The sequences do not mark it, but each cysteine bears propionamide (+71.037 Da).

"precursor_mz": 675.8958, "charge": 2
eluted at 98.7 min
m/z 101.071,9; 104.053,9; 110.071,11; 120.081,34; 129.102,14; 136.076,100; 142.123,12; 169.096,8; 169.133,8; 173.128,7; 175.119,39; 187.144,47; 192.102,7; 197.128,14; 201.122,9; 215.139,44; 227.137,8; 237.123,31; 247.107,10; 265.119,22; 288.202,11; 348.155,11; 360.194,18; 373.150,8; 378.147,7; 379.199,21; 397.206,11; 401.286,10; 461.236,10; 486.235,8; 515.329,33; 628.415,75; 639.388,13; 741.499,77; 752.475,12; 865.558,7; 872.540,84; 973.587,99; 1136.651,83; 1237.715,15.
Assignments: y1+ (175.119), y2+ (288.202), y3+ (401.286), y4+ (515.329), y5+ (628.415), y6+ (741.499), y7+ (872.540), y8+ (973.587), y9+ (1136.651), b2+ (215.139), b2-H2O+ (197.128), b3-H2O+ (360.194), b4-H2O+ (461.236), a2+ (187.144), TY-CO internal (237.123), TY-H2O internal (247.107), TY internal (265.119), Imm-M (104.053), Imm-Y (136.076)
Proposed sequence: LTYTMILNLLR
Probability: 99%
PTMs: none; Formula: C62H107N15O16S; Calculated monoisotopic mass: 1349.7741 Da; Precursor mass error: +2.2 ppm; Bond coverage: 9 of 10; Protein: Superkiller complex protein 2 (SKIC2, Q15477); Protein positions: 746-756; Measured neutral mass: 1349.777 Da; Residues whose order the peaks leave open: L1-T2

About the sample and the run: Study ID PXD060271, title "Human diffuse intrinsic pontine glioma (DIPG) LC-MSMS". Source organism: Homo sapiens. Enzyme used for proteolysis: trypsin. Precursors were fragmented using HCD; instrument: Q Exactive HF.